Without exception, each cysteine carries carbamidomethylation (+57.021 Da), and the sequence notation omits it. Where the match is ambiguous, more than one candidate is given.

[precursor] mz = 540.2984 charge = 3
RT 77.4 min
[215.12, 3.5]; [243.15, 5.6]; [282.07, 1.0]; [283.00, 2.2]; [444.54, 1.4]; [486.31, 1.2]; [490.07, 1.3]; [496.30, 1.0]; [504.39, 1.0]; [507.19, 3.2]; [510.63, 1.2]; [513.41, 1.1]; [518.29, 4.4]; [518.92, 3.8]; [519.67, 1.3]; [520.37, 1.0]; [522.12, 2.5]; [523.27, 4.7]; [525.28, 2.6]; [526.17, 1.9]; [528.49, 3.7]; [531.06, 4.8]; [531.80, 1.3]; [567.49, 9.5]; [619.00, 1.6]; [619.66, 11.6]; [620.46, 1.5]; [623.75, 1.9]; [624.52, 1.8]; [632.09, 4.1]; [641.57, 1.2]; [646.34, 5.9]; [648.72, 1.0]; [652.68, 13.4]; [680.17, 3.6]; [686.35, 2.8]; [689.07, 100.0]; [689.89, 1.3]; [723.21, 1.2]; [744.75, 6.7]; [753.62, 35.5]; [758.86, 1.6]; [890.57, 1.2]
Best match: IENELRESQFLLK, probability 0.99
Modified residues: none; Chemical formula: C72H119N19O23; Error: +0.5 ppm; Organism: Bacillus subtilis
Assignments: a2 = 215.12; y9^2 = 567.49; y10^2 = 632.09; y11^2 = 689.07; y12^2 = 753.62

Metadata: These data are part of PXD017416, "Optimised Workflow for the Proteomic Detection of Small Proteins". Sample: Bacillus subtilis subsp. subtilis str. 168. Sample conditions: strain: 168 trp+; material: cells; extract: Lys-C digest; method: LTQ Orbitrap Elite, CID. Fragmentation was done with CID. Fragment masses are of low resolution, good to about 0.5 m/z.